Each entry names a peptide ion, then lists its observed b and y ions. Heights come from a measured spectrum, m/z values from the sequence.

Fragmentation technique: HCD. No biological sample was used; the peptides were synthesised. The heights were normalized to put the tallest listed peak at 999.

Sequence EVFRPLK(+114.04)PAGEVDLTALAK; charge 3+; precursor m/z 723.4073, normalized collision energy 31
147.113 170 y1
218.150 180 y2
229.118 240 b2
331.234 100 y3
402.271 120 y4
492.785 170 b7++
503.319 140 y5
532.288 320 b4
541.311 30 b8++
576.830 110 b9++
592.830 819 y12++
605.341 100 b10++
616.403 230 y6
669.862 150 b11++
713.899 160 y13++
719.396 70 b12++
731.430 470 y7
742.425 559 b6
818.967 50 y15++
830.498 340 y8
897.018 70 y16++
959.541 190 y9
970.552 450 y17++
984.562 769 b7
1016.562 759 y10
1087.599 290 y11
1184.652 999 y12
1209.674 40 b10

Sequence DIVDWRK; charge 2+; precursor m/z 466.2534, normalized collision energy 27
147.113 40 y1
229.118 559 b2
302.664 20 y4++
303.214 20 y2
328.187 50 b3
352.198 509 y5++
408.740 170 y6++
443.214 20 b4
489.293 519 y3
604.320 589 y4
703.389 999 y5
785.394 30 b6

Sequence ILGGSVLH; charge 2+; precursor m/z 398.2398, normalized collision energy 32
156.077 999 y1
227.175 120 b2
228.134 20 y4++
269.161 519 y2
341.218 20 b4
341.698 10 y7++
368.229 100 y3
455.261 30 y4
512.283 60 y5
527.319 10 b6
569.304 569 y6
682.388 210 y7

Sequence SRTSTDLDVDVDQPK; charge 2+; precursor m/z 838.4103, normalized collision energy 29
147.113 30 y1
244.166 999 y2
372.224 230 y3
487.251 110 y4
488.241 30 b9++
545.754 70 b10++
586.320 290 y5
648.295 320 b6
652.802 30 b12++
701.346 40 y6
716.831 30 b13++
761.379 40 b7
800.415 230 y7
876.406 350 b8
915.442 30 y8
975.474 140 b9
1028.526 230 y9
1090.501 500 b10
1143.553 30 y10
1189.570 120 b11
1304.596 689 b12
1331.633 30 y12
1432.655 809 b13

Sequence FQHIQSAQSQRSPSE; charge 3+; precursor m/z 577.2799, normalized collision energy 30
148.060 310 y1
235.092 60 y2
276.134 100 b2
332.145 140 y3
371.188 140 b6++
406.706 80 b7++
413.193 320 b3
419.177 90 y4
459.717 70 y8++
526.277 200 b4
575.278 250 y5
654.336 200 b5
656.331 140 b11++
699.847 220 b12++
703.337 280 y6
741.368 160 b6
790.369 999 y7
791.882 170 y14++
812.405 230 b7
918.428 300 y8

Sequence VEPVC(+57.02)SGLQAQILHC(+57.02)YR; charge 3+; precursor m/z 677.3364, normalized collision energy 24
229.118 325 b2
585.270 25 b5
635.272 50 y4
679.854 50 y11++
723.370 125 y12++
748.356 50 y5
803.385 400 y13++
852.919 100 y14++
901.445 999 y15++

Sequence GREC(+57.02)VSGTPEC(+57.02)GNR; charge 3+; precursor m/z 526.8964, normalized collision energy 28
175.119 10 y1
253.611 10 y4++
301.639 10 b5++
345.155 50 b6++
346.183 60 y3
366.658 999 y6++
373.666 20 b7++
417.182 50 y7++
424.190 80 b8++
503.203 70 b4
506.214 240 y4
602.271 120 b5
617.253 30 b11++
635.257 170 y5
689.304 110 b6
732.309 779 y6
746.325 160 b7
833.357 10 y7
847.373 350 b8
890.378 50 y8
977.411 30 y9